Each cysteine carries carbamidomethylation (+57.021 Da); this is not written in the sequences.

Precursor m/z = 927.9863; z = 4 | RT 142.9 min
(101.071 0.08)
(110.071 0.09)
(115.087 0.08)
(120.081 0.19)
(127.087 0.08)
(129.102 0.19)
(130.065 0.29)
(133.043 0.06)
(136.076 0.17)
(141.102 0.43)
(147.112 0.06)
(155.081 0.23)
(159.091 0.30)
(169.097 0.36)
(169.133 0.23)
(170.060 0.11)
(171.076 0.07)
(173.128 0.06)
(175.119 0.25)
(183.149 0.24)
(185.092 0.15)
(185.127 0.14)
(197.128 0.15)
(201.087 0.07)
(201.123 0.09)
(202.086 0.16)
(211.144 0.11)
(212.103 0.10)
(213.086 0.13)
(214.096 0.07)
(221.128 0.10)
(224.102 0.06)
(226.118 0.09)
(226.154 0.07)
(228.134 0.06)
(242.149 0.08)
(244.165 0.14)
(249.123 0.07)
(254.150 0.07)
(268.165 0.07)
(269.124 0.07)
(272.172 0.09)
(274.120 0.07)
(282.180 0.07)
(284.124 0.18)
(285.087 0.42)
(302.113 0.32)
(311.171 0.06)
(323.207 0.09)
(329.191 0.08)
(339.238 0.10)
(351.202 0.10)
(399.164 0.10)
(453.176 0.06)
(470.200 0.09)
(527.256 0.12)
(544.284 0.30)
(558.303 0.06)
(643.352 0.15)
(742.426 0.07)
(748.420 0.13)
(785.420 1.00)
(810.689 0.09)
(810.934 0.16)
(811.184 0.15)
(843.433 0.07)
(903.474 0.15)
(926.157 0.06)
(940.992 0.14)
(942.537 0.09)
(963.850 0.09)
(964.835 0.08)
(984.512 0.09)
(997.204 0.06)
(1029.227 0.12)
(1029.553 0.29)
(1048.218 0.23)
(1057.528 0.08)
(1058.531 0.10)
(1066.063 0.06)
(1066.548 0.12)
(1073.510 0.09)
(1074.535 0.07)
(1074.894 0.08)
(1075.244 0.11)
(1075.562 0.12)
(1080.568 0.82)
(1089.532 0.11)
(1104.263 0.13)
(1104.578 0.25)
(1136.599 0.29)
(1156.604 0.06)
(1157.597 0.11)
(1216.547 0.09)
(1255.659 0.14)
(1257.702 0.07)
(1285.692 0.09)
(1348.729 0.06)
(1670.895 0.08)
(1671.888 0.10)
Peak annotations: [(175.119, "y1 +R"), (544.284, "y5"), (643.352, "y6 +V"), (742.426, "y7 +V"), (942.537, "y9 +SI"), (1255.659, "y12 +PSE"), (785.420, "y15++ +GTR"), (940.992, "y18++ +PVD"), (984.512, "y19++ +S"), (1066.063, "y20++ +Y"), (926.157, "y25+++"), (963.850, "y26+++ +L"), (1029.227, "y28+++ +PV"), (1048.218, "y29+++ +G"), (1080.568, "y30+++ +P"), (1104.263, "y31+++ +A"), (1136.599, "y32+++ +P"), (302.113, "b2 +WD"), (399.164, "b3 +P"), (470.200, "b4 +A"), (527.256, "y5-NH3"), (1057.528, "y20-NH3++"), (1156.604, "y22-NH3++"), (274.120, "a2"), (226.118, "int. APG"), (254.150, "int. GPV"), (269.124, "int. PGN"), (284.124, "int. DPA"), (351.202, "int. PGPV"), (101.071, "Imm-Q"), (136.076, "Imm-Y"), (159.091, "Imm-W"), (1029.553, "y28+++ M+1")]
Call: WDPAPGPVLQYRVVYSPVDGTRPSESIVVPGNTR
Reliability: almost certain
Competing matches: none in contention
PTMs: none
Elemental formula: C167H258N46O50
Error: +2.7 ppm
Intensity explained: 43%
Taxon: Homo sapiens
Observed mass: 3707.916 Da
Order taken from the database: W1-D2, P7-V8, Q10-V14, P17-D19, G20-R22, P23-E25, S26-I27, P30-T33

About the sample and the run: The sample material stems from Homo sapiens. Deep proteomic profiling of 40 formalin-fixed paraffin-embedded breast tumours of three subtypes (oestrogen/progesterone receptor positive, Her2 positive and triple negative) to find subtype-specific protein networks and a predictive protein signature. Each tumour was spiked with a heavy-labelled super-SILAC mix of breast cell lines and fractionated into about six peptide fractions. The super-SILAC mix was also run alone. The sample: material: breast tumour tissue (FFPE) spiked with super-SILAC mix. The protease here was trypsin. Fragmentation was done with HCD.